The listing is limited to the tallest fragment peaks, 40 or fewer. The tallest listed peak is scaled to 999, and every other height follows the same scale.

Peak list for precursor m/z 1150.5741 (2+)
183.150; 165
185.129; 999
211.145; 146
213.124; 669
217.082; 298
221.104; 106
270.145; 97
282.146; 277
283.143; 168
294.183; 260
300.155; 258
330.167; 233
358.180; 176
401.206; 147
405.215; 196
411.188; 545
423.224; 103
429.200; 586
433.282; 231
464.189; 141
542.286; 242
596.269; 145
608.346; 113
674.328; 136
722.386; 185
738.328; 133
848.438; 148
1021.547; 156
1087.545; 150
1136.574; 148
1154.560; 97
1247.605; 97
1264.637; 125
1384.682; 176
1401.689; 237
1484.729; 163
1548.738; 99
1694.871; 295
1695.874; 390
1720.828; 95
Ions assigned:
294.183: y2
423.224: y3
608.346: y5
722.386: y6
1021.547: y8
1136.574: y9
1264.637: y10
1401.689: y11
1548.738: y12
213.124: b2
300.155: b3
429.200: b4
542.286: b5
405.215: y3-H2O
1247.605: y10-NH3
1384.682: y11-NH3
1484.729: y12-CH4SO
1694.871: y14-CH4SO
282.146: b3-H2O
411.188: b4-H2O
185.129: a2
401.206: a4
183.150: int. LP-CO
211.145: int. LP
217.082: int. SE
330.167: int. SEL
358.180: int. PIM[Oxidation]
738.328: int. PIM[Oxidation]HQD
1695.874: y14-CH4SO isotope
Putative IDs:
1. [Delta:H(2)C(2)]-SVSELPIM[Oxidation]HQDWLNGKEFK (0.85)
2. anything else (0.15)
PTMs: an acetaldehyde adduct on the N-terminus and oxidation on M8 | Calculated monoisotopic mass: 2299.1307 Da | Error: +1.3 ppm | Share of listed intensity explained: 83% | Backbone bonds with an ion: 13 of 18 | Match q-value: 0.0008 | Neutral mass: 2299.134 Da | Order taken from the database: S1-V2, P6-I7, W12-L13, G15-K16, F18-K19

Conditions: Cleaved with trypsin. Fragmentation was carried out by HCD, with Q Exactive as the instrument.